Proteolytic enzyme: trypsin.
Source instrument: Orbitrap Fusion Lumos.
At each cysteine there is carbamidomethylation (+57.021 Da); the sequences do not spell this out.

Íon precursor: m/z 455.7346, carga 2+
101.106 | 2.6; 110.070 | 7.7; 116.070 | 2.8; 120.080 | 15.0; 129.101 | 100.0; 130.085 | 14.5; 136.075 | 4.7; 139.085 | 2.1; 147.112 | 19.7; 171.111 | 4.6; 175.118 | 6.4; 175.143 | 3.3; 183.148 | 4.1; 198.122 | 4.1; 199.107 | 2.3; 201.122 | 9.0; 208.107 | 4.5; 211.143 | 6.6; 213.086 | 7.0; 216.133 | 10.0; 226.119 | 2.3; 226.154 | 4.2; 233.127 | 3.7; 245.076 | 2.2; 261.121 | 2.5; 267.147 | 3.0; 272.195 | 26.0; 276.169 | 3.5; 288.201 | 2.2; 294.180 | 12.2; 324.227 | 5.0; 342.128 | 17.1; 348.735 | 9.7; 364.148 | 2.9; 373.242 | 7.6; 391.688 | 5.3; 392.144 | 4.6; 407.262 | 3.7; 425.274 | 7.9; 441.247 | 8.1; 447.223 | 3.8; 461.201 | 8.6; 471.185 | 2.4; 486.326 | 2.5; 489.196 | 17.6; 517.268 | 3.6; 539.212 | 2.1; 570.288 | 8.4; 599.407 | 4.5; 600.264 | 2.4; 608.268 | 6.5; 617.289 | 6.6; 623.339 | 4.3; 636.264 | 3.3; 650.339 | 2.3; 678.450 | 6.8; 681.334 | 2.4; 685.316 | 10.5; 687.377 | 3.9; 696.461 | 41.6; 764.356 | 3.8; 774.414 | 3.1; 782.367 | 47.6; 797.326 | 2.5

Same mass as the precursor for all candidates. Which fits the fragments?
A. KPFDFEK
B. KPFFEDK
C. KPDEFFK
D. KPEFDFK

Candidate C: KPDEFFK. Totals of matched b and y ions: 6 for A, 6 for B, 10 for C and 8 for D.

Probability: 99%
Matched peaks:
mz,ion
129.101,y1-H2O
782.367,y6
147.112,y1
489.196,int(PDEF)
342.128,int(PDE)
120.080,F immonium
130.085,y1-NH3
294.180,y2
685.316,y5
570.288,y4
441.247,y3
617.289,b5
391.688,y6 2+
392.144,int(DEF)
226.154,b2
447.223,parent-NH3 2+
764.356,b6
276.169,y2-H2O
636.264,int(PDEFF)
101.106,a1
600.264,b5-NH3
539.212,int(DEFF)